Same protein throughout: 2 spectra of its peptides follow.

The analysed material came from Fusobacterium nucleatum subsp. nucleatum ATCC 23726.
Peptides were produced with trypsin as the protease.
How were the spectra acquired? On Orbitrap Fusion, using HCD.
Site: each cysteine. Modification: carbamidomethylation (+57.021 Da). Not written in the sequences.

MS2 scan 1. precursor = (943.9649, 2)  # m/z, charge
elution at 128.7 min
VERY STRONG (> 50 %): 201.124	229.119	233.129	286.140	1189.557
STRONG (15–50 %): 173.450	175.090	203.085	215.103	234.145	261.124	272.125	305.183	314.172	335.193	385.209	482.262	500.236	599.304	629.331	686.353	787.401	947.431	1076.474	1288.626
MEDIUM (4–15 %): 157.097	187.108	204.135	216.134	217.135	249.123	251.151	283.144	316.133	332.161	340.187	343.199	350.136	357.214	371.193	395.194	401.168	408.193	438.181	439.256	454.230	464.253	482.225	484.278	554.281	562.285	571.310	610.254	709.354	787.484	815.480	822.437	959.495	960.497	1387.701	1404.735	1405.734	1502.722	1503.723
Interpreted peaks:
157.10: internal-GV
187.11: internal-VD-CO
201.12: a2
215.10: internal-VD
216.13: y2-H2O
229.12: b2
234.15: y2
249.12: internal-FT
272.13: internal-GVD
286.14: b3
314.17: internal-VDV
335.19: y3
357.21: a4
371.19: internal-GVDV
385.21: b4
464.25: y4-H2O
482.23: b5-H2O
482.26: y4
500.24: b5
571.31: a6
599.30: b6
629.33: y5
686.35: y6
787.40: y7
947.43: y8
1076.47: y9
1189.56: y10
1288.63: y11
1387.70: y12
1502.72: y13
1503.72: y13 M+1
Peptide call: DLGVDVVLECTGFFTSK
Conf.: secure
Another precursor seems to contribute: AMLPYFSDYYGNPFSLHLFGAETGK [z=3] - b2 203.09, y2 204.14, y3 305.18, y6 562.29, y7 709.35, y8 822.44, y9 959.50

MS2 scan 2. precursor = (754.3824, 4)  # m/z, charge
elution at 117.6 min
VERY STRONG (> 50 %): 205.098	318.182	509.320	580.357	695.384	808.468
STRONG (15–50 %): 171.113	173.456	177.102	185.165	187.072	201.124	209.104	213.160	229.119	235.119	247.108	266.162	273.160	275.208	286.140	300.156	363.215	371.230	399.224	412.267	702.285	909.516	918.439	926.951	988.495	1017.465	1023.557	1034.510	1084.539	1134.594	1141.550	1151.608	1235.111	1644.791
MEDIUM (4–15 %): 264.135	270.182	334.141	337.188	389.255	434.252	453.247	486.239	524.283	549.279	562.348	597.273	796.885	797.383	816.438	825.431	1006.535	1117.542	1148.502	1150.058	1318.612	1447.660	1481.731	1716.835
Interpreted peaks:
171.11: internal-GI
177.10: a2
185.17: internal-IV-CO
187.07: internal-EG
201.12: internal-VE-CO
205.10: b2
209.10: internal-HA
213.16: internal-IV
229.12: internal-VE
235.12: internal-PH
266.16: internal-HK
270.18: internal-GIV
275.21: y2
286.14: internal-VEG
300.16: internal-EGL
318.18: b3
334.14: internal-MTT
363.22: internal-PHK
399.22: internal-GIVE
412.27: y3
434.25: internal-APHK
453.25: internal-TTIH
509.32: y4
580.36: y5
695.38: y6
808.47: y7
909.52: y8
918.44: y16-NH3²⁺
926.95: y16²⁺
1006.54: y9-NH3
1023.56: y9
1084.54: y19²⁺
1134.59: y10-NH3
1141.55: y20-NH3²⁺
1150.06: y20²⁺
1151.61: y10
1235.11: y22²⁺
1481.73: y13
1644.79: y14
Peptide call: FGIVEGLMTTIHAYTNDQNTLDAPHKK
Conf.: secure

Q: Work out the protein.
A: Glyceraldehyde-3-phosphate dehydrogenase (gap, D5RAR0).

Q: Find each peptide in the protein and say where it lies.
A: DLGVDVVLECTGFFTSK (87-103), FGIVEGLMTTIHAYTNDQNTLDAPHKK (167-193).

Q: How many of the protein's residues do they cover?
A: 44 of 335 amino acid residues (13%).